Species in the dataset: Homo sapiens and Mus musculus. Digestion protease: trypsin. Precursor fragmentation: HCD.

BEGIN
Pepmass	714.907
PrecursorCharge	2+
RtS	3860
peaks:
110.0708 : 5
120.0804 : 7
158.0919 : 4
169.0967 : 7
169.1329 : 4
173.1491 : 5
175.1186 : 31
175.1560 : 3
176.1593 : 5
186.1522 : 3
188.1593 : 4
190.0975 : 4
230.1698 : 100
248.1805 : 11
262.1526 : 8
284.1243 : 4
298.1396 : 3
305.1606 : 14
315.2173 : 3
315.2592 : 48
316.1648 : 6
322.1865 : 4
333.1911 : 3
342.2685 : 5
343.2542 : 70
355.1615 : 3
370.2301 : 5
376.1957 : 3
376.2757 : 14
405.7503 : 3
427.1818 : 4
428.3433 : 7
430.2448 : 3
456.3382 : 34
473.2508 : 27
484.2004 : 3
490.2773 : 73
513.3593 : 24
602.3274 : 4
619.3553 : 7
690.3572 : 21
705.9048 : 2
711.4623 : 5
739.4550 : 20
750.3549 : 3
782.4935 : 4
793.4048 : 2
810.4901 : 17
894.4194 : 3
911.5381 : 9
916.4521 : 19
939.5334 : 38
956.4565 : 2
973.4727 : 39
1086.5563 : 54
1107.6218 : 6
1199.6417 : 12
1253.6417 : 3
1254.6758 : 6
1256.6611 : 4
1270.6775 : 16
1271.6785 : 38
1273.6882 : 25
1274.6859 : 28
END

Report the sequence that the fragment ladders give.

The precursor ion (m/z 714.907, charge 2+) has a neutral mass of 1427.799 Da.

y ions in order from the C-terminus, measured from water plus a proton (19.018):
y1 175.1186: +156.1008 = R
y2 322.1865: +147.0679 = F
y4 490.2773: +168.0908 = a gap that fits A + P (order open)
y6 690.3572: +200.0799 = a gap that fits A + E (order open)
y8 916.4521: +226.0949 = a gap that fits E + P (order open)
y9 973.4727: +57.0206 = G
y10 1086.5563: +113.0836 = L/I
What remains between the final y ion and the whole peptide (MH+)? 342.25 = L/I with the terminal +229.16

b ladder (N-terminus first), start = proton (1.007):
b1 343.2542: +342.2469 = L/I with the terminal +229.16
b2 456.3382: +113.0840 = L/I
b3 513.3593: +57.0211 = G
b5 739.4550: +226.0957 = a gap that fits E + P (order open)
b6 810.4901: +71.0351 = A
b7 939.5334: +129.0433 = E
b9 1107.6218: +168.0884 = a gap that fits A + P (order open)
Between the last b ion and the whole peptide (MH+ - H2O): 303.17 = a gap that fits F + R (order open)

These steps get as far as [+229.1629]-LLG<gap 226.0957>AE<gap 168.0884>FR, leaving the gaps open. Mass does not tell L from I, so L stands for either.

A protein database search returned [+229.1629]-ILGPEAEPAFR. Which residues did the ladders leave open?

226.0957 = PE (calculated 226.095)
168.0884 = PA (calculated 168.090)
Whole peptide: calculated 1427.798 Da, measured 1427.799.

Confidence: confident, 99%
Peak assignments: 120.0804 imm. F; 158.0919 y1-NH3; 169.0967 PA internal; 175.1186 y1; 230.1698 whole tag; 284.1243 GPE internal; 298.1396 PEA internal; 305.1606 y2-NH3; 315.2592 a1; 316.1648 PAF internal; 322.1865 y2; 343.2542 b1; 355.1615 GPEA internal; 376.1957 y3-NH3; 427.1818 PEAE internal; 428.3433 a2; 456.3382 b2; 473.2508 y4-NH3; 490.2773 y4; 513.3593 b3; 690.3572 y6; 705.9048 prec-H2O²⁺; 711.4623 a5; 739.4550 b5; 782.4935 a6; 810.4901 b6; 911.5381 a7; 916.4521 y8; 939.5334 b7; 973.4727 y9; 1086.5563 y10; 1107.6218 b9